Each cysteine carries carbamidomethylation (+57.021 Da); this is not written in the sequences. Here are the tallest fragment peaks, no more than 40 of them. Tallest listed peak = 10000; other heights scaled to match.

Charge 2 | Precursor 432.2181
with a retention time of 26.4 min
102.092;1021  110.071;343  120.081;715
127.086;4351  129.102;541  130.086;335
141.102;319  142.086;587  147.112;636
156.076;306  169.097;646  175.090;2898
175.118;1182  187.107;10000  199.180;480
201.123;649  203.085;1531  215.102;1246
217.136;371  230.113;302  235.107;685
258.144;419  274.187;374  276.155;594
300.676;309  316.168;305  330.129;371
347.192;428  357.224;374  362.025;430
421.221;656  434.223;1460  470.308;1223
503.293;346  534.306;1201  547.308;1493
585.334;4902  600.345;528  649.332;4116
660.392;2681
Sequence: DVDIM(ox)VR
Reliability: 99%
Alternatives: nothing close
Modified residues: oxidation on M5 | Chemical formula: C35H62N10O13S | Monoisotopic mass: 862.4219 Da | Share of listed intensity explained: 51% | Protein match: Alpha-crystallin (hspX, P9WMK1) | Species: Mycobacterium tuberculosis | Observed mass: 862.422 Da
Assigned peaks: 175.12 is y_1, 274.19 is y_2, 421.22 is y_3, 534.31 is y_4, 649.33 is y_5, 215.10 is b_2, 330.13 is b_3, 357.22 is y_3-CH4SO, 470.31 is y_4-CH4SO, 585.33 is y_5-CH4SO, 316.17 is y_5-H2O^2, 187.11 is a_2
Probable co-eluting peptide: AMLLSAEK, charge 2, m/z 431.74; its peaks: 147.11 is y_1, 203.09 is b_2, 276.16 is y_2, 347.19 is y_3, 434.22 is y_4, 547.31 is y_5, 660.39 is y_6

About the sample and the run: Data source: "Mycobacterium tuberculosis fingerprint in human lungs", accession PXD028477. Organisms in this study: Homo sapiens and Mycobacterium tuberculosis H37Rv. The sample: material: exhaled breath condensate; extract: total protein, trypsin digest. enzyme=trypsin. MS instrument: Q Exactive HF-X.